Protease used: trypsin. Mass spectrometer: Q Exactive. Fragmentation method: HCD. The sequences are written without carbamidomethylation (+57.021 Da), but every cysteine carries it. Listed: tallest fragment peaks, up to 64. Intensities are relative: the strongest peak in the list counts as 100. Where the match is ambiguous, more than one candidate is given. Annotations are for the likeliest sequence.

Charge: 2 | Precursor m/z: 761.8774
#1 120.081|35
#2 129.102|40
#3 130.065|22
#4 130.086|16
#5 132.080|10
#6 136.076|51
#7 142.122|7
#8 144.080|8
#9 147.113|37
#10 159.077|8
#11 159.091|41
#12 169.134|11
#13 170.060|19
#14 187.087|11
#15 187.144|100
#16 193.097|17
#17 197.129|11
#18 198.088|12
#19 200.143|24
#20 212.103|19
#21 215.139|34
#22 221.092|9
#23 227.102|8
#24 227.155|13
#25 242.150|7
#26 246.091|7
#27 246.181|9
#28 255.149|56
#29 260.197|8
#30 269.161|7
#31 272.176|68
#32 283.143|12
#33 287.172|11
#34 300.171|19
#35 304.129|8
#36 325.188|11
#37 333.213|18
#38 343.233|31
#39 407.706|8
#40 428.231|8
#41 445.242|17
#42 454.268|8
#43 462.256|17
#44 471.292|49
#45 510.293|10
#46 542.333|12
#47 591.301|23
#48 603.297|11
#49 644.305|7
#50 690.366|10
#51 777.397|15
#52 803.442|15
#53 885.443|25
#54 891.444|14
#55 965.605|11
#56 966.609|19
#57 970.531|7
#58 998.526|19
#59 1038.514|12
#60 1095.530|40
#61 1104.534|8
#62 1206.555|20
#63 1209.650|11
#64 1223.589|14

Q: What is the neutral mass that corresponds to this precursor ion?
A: With 1.00728 as the proton mass, (m/z − 1.00728) × 2 = 1521.740 Da.

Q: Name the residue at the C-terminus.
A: Lysine (K)

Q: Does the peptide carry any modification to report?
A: Nope.

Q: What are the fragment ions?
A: 147.11 (y1 +K); 246.18 (y2 +V); 333.21 (y3 +S); 462.26 (y4 +E); 591.30 (y5 +E); 690.37 (y6 +V); 777.40 (y7 +S); 891.44 (y8 +N); 1038.51 (y9 +F); 1095.53 (y10 +G); 1223.59 (y11 +Q); 300.17 (b2 +WL); 428.23 (b3 +Q); 129.10 (y1-H2O); 130.09 (y1-NH3); 1206.56 (y11-NH3); 603.30 (y11-H2O++); 272.18 (a2); 120.08 (immonium F); 159.09 (immonium W)

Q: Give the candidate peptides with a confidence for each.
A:
1. WLQGFNSVEESVK (0.99)

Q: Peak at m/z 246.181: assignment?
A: The signal at m/z 246.181 is annotated y2: the last 2 residues (VK), charge 1+.

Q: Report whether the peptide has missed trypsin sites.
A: Missed sites: 0.

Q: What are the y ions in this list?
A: y1, y2, y3, y4, y5, y6, y7, y8, y9, y10 and y11.